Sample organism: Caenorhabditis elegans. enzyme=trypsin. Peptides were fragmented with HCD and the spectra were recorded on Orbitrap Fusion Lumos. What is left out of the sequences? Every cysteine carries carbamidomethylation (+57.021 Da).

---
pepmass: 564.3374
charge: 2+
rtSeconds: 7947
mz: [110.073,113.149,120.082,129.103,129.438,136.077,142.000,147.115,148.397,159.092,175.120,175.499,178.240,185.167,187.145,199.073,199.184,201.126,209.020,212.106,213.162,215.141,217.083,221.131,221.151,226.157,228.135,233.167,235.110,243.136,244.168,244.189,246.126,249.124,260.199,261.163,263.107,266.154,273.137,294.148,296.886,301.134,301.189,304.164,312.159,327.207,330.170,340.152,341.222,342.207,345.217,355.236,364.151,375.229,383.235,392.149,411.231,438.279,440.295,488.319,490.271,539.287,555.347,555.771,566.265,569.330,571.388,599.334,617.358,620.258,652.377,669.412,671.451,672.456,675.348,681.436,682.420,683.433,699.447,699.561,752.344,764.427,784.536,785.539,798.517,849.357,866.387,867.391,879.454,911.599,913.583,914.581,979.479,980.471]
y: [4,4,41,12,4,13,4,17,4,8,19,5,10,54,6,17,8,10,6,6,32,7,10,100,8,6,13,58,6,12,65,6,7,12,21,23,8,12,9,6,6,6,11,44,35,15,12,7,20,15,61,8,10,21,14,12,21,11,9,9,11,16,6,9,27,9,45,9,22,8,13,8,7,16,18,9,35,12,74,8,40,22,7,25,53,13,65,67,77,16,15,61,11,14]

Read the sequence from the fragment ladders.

The neutral mass is 1126.660 Da for the 2+ precursor at m/z 564.3374.

y fragments, read from the C-terminus, starting with one water and one proton (19.018):
y1 147.115: +128.097 = K
y2 244.168: +97.053 = P
y3 345.217: +101.049 = T
y5 571.388: +226.171 = maybe L/I + L/I
y6 699.447: +128.059 = Q
y7 798.517: +99.070 = V
y8 911.599: +113.082 = L/I
Remaining mass between the last y ion and MH+: 216.07 = a gap that could be D + T, or E + S

From the N-terminus, the b series, with one proton (1.007) as its origin:
b2 217.083: +216.076 = a gap that could be D + T, or E + S
b3 330.170: +113.087 = L/I

That gives [gap 216.076]LVQ[gap 226.171]TPK; these steps do not settle the rest. Each L may be isoleucine.

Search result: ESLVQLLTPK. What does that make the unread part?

216.076 Da is ES, whose residues add up to 216.075.
226.171 Da is LL, whose residues add up to 226.168.
The peptide's calculated mass is 1126.660 Da.

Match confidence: confident, 99%
Fragment annotation: 147.115 y1+ +K; 244.168 y2+ +P; 345.217 y3+ +T; 571.388 y5+ +LL; 699.447 y6+ +Q; 798.517 y7+ +V; 911.599 y8+ +L; 217.083 b2+ +ES; 330.170 b3+ +L; 129.103 y1-H2O+; 226.157 y2-H2O+; 327.207 y3-H2O+; 440.295 y4-H2O+; 681.436 y6-H2O+; 682.420 y6-NH3+; 341.222 y6-H2O++; 199.073 b2-H2O+; 312.159 b3-H2O+; 411.231 b4-H2O+; 539.287 b5-H2O+; 652.377 b6-H2O+; 355.236 QLL internal
Probable second peptide in the scan: FLNWFDER (2+), giving 175.120 y1+; 261.163 b2+; 304.164 y2+; 566.265 y4+; 752.344 y5+; 866.387 y6+; 979.479 y7+